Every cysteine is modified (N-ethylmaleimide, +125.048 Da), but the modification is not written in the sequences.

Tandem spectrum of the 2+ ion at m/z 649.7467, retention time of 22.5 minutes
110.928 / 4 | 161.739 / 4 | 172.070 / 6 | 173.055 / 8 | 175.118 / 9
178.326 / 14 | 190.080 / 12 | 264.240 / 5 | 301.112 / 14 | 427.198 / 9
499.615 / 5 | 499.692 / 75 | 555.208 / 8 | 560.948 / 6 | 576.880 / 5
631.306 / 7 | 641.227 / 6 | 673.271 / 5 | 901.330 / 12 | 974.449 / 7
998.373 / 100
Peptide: DGQPCMDHDR
Match probability: 0.99
Lower-ranked matches: none
Formula: C50H75N17O20S2
Intensity explained: 77%
Backbone bonds with an ion: 6 of 9
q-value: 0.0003
Peaks accounted for: 173.055 b2, 175.118 y1, 301.112 b3, 427.198 y3, 499.692 y7 2+, 555.208 y8-NH3 2+, 641.227 precursor-NH3 2+, 673.271 y5, 901.330 y6, 998.373 y7

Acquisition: Species in the dataset: Yarrowia lipolytica and Rhodotorula toruloides. The sample: strain: IFO0880; material: cells; method: label-free data-dependent acquisition, Orbitrap Fusion Lumos. The digesting enzyme was trypsin. Fragmentation method: HCD.